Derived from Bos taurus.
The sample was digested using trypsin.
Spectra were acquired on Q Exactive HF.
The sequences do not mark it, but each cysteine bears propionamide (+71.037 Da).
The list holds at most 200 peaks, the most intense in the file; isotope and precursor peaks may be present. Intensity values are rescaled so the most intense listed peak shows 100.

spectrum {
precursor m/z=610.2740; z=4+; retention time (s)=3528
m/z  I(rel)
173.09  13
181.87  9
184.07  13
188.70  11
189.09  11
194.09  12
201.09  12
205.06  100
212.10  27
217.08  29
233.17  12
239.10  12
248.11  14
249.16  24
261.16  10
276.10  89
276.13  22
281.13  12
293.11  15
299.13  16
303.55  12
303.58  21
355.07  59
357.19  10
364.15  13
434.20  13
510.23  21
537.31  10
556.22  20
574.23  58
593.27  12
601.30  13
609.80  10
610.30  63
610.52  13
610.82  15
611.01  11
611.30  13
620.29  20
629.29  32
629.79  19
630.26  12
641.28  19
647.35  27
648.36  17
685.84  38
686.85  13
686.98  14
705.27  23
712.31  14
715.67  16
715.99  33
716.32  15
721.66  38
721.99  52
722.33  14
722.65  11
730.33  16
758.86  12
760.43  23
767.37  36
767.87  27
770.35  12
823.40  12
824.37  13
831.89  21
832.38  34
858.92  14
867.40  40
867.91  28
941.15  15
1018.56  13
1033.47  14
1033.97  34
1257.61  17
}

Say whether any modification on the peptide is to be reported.
Yes, record oxidation on M1.

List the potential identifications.
M[Oxidation]GAPGSGMAEYLFDKHTLGHSES, confident

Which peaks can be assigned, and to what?
b2 at 205.06; b3 at 276.10; b7 at 574.23; y8 at 867.40; y20+++ at 721.66; y12++ at 685.84; y13++ at 767.37; y14++ iso1 at 832.38; y19++ iso1 at 1033.97; y6 at 629.29; y2-H2O at 217.08; b3-CH4SO at 212.10; y13++ iso1 at 767.87; b8 at 705.27; y14++ at 831.89; b7-H2O at 556.22; y11-H2O++ at 620.29; y7 at 730.33; internal PGSG at 299.13; internal EY at 293.11; y19++ at 1033.47; a3 at 248.11; b9-CH4SO at 712.31; y8++ at 434.20; internal AE-CO at 173.09; internal AEY at 364.15; internal LF-CO at 233.17; internal AE at 201.09; y13-NH3++ at 758.86; internal LF at 261.16

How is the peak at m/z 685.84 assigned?
Peak m/z 685.84 -> y12++: the last 12 residues (LFDKHTLGHSES), charge 2+.

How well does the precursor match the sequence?
Calc. m/z 610.2742, error -0.4 ppm.

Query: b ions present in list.
b2, b3, b7 and b8.

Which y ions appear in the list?
y6, y7, y8, y12, y13, y14, y19 and y20.